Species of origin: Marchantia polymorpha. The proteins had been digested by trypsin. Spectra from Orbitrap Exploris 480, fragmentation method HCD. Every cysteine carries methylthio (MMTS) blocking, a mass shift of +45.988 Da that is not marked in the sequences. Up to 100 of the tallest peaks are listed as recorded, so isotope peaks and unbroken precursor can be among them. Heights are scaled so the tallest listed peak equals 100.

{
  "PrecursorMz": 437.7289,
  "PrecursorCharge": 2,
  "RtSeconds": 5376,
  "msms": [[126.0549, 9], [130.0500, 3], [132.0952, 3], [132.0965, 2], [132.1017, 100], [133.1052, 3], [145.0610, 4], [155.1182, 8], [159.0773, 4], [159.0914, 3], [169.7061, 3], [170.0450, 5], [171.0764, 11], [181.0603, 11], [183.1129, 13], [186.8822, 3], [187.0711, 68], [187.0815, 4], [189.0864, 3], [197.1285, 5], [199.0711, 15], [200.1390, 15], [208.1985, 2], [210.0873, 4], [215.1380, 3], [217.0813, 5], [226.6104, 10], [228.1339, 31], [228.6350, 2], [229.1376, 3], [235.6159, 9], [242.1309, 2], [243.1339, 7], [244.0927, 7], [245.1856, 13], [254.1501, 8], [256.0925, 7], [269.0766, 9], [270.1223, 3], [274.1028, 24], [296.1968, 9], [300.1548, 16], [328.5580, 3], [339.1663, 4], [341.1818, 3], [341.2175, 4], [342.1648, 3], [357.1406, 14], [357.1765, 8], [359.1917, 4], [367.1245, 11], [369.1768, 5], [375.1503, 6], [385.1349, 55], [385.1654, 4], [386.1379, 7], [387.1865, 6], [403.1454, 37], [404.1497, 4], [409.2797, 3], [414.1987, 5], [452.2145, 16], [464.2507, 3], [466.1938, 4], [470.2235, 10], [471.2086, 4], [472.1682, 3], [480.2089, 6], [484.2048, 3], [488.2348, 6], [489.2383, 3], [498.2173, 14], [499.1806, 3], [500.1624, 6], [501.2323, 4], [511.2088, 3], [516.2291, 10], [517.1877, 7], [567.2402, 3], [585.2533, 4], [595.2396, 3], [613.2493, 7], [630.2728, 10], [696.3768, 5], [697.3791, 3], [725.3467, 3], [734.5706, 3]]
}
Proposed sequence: ESGEINIL
Assignment confidence: near certain
Calculated mass: 873.4444 Da
Matched intensity: 47%
From protein: Sigma 54 modulation/S30EA ribosomal protein C-terminal domain-containing protein (AXG93_1513s1140, A0A176W9G9)
Position in protein: 274-281
Organism: Marchantia polymorpha
Assignments:
y1	132.1017
y2	245.1856
b2	217.0813
b3	274.1028
b4	403.1454
b5	516.2291
b6	630.2728
y3-18	341.2175
b2-18	199.0711
b3-18	256.0925
b4-18	385.1349
b5-18	498.2173
b6-17	613.2493
b7-18	725.3467
a2	189.0864
a4	375.1503
a5	488.2348
internal GEI	300.1548
internal EIN-18	339.1663
internal EIN	357.1765
internal SGEI	387.1865
internal GEIN	414.1987
y1 isotope	133.1052
b4-18 isotope	386.1379
b4 isotope	404.1497
a5 isotope	489.2383